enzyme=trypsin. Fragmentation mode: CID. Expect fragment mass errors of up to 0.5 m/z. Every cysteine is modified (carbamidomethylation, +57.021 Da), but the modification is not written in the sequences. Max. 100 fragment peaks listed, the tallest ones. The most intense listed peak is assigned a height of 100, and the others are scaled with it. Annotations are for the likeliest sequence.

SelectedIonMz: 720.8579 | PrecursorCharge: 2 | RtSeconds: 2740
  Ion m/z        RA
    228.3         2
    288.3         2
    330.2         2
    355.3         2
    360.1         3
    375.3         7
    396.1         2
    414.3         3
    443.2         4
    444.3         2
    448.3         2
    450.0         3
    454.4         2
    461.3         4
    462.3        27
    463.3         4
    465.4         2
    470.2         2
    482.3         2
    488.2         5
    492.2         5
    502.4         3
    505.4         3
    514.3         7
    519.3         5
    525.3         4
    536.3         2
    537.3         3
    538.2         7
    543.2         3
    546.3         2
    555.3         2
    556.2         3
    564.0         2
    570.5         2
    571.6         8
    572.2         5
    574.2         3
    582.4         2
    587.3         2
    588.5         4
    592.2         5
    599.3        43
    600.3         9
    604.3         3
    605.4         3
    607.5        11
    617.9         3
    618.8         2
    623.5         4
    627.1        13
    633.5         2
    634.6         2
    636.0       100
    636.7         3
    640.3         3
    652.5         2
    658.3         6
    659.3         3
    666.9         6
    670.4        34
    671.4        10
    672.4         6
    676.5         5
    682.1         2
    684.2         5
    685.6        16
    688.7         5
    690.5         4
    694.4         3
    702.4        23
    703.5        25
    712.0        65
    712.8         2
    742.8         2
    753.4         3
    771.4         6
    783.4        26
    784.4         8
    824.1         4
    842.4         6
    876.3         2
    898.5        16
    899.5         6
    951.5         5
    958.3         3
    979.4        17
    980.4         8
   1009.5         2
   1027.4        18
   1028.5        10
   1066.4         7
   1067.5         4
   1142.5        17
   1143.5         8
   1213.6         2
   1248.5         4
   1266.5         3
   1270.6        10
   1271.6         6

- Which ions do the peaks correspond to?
  288.3 y2 | 375.3 y3 | 462.3 y4 | 599.3 y5 | 670.4 y6 | 783.4 y7 | 898.5 y8 | 1027.4 y9 | 1142.5 y10 | 1213.6 y11 | 607.5 y11^2 | 1270.6 y12 | 636.0 y12^2 | 685.6 y13^2 | 414.3 b5 | 543.2 b6 | 658.3 b7 | 771.4 b8 | 842.4 b9 | 979.4 b10 | 1066.4 b11 | 1266.5 b13 | 582.4 y5-NH3 | 1009.5 y9-H2O | 627.1 y12-H2O^2 | 396.1 b5-H2O | 525.3 b6-H2O | 640.3 b7-H2O | 753.4 b8-H2O | 1248.5 b13-H2O | 712.0 parent-H2O^2 | 463.3 y4 isotope | 600.3 y5 isotope | 659.3 b7 isotope | 671.4 y6 isotope | 784.4 y7 isotope | 899.5 y8 isotope | 980.4 b10 isotope | 1028.5 y9 isotope | 1067.5 b11 isotope | 1143.5 y10 isotope | 1271.6 y12 isotope

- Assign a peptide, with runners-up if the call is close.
  AVGADEDLAHSSIR
Confidence: 99%
Close rivals: none

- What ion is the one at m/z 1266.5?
  You are looking at b13 at m/z 1266.5, which corresponds to the first 13 residues (AVGADEDLAHSSI), charge 1+.

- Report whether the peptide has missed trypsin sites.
  None.

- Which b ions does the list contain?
  b5, b6, b7, b8, b9, b10, b11 and b13.

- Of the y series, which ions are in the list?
  y2, y3, y4, y5, y6, y7, y8, y9, y10, y11, y12 and y13.